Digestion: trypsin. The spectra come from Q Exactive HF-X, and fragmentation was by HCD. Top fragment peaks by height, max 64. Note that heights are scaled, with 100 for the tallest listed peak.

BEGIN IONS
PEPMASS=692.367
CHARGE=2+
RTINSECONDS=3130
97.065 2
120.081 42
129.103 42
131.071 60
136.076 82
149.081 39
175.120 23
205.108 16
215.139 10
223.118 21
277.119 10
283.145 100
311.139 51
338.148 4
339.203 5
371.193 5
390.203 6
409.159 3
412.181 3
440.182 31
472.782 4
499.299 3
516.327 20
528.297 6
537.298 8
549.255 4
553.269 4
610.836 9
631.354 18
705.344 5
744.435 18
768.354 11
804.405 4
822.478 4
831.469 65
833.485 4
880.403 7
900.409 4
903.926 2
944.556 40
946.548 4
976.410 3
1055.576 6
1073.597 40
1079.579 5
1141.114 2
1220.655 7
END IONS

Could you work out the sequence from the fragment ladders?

The neutral mass of the precursor (m/z 692.367, 2+) is 1382.719 Da.

y series from the C-terminal end, starting value H2O + H+ (19.018):
y1 175.120: +156.102 = R
y? 516.327: +341.207 = a gap, left open
y? 631.354: +115.027 = D
y? 744.435: +113.081 = L/I
y? 831.469: +87.034 = S
y? 944.556: +113.087 = L/I
y? 1073.597: +129.041 = E
y? 1220.655: +147.058 = F
Remainder from the last y ion to MH+: 163.07 = Y

For the b series, read from the N-terminus and start from a proton (1.007):
b2 311.139: +310.132 = a gap consistent with F + Y
b3 440.182: +129.043 = E
b4 553.269: +113.087 = L/I

Together the steps give YFELSLD[341.207]R, with each open stretch written as its mass. Each L may be isoleucine.

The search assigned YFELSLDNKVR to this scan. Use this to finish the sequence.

- NKV: calculated 341.206, observed 341.207
Calculated mass 1382.719 Da; observed 1382.719 Da.

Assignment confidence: 0.99
Marked peaks:
mz,ion
120.081,imm F
136.076,imm Y
175.120,y1
277.119,internal-FE
283.145,a2
311.139,b2
390.203,internal-FEL
440.182,b3
472.782,y8^2
499.299,y4-17
516.327,y4
528.297,y9-18^2
537.298,y9^2
553.269,b4
610.836,y10^2
631.354,y5
744.435,y6
831.469,y7
944.556,y8
1073.597,y9
1220.655,y10